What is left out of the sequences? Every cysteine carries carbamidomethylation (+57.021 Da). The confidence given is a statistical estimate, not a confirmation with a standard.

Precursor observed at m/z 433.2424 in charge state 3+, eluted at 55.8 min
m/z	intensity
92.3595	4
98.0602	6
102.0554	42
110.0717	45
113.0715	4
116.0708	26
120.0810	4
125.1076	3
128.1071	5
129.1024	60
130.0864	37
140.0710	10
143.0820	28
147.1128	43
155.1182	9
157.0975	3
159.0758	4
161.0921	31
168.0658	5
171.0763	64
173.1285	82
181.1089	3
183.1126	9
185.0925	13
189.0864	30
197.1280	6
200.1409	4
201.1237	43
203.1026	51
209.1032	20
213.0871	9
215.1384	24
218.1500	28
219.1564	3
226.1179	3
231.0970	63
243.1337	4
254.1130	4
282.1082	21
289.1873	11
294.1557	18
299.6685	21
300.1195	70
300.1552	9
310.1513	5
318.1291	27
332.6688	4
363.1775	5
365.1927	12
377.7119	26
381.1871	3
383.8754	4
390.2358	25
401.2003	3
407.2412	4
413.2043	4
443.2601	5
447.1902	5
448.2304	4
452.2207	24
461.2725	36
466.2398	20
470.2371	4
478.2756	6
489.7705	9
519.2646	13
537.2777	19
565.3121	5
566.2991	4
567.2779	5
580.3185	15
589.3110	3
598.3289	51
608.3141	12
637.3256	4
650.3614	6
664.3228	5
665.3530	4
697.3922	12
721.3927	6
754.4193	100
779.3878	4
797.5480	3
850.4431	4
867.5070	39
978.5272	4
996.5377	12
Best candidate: ISTEIGVHATAAK (high, 99%)
Theoretical neutral mass: 1296.7038 Da
Error: +1.2 ppm
Backbone bonds with an ion: 11 of 12
Protein match: Bet v I/Major latex protein domain-containing protein (LOC100500325, C6T1D7)
Position in protein: 7-19
Precursor neutral mass: 1296.705 Da
Assignments:
- y1, 147.1128
- y2, 218.1500
- y3, 289.1873
- y4, 390.2358
- y5, 461.2725
- y6, 598.3289
- y6^2, 299.6685
- y7, 697.3922
- y8, 754.4193
- y8^2, 377.7119
- y9, 867.5070
- y10, 996.5377
- b2, 201.1237
- y1-18, 129.1024
- y1-17, 130.0864
- y2-18, 200.1409
- y5-18, 443.2601
- y6-18, 580.3185
- y10-18, 978.5272
- y10-18^2, 489.7705
- b2-18, 183.1126
- b4-18, 413.2043
- a2, 173.1285
- internal AA, 143.0820
- internal GV, 157.0975
- internal ST-28, 161.0921
- internal ST-18, 171.0763
- internal HA-28, 181.1089
- internal ST, 189.0864
- internal TE-28, 203.1026
- internal HA, 209.1032
- internal TE-18, 213.0871
- internal EI-28, 215.1384
- internal TE, 231.0970
- internal EI, 243.1337
- internal GVH, 294.1557
- internal STE-18, 300.1195
- internal EIG, 300.1552
- internal HAT, 310.1513
- internal STE, 318.1291
- internal GVHA, 365.1927
- internal HATA, 381.1871
- internal TEIG, 401.2003
- internal IGVH, 407.2412
- imm. E, 102.0554
- imm. H, 110.0717

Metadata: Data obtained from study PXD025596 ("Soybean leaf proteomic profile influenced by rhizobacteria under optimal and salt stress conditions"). This one is from Glycine max. Sample details: material: leaf; setting: growth chamber, vermiculite; time: 28 days after planting. Proteins were subjected to digestion with trypsin. The experiment used Q Exactive HF as its mass spectrometer.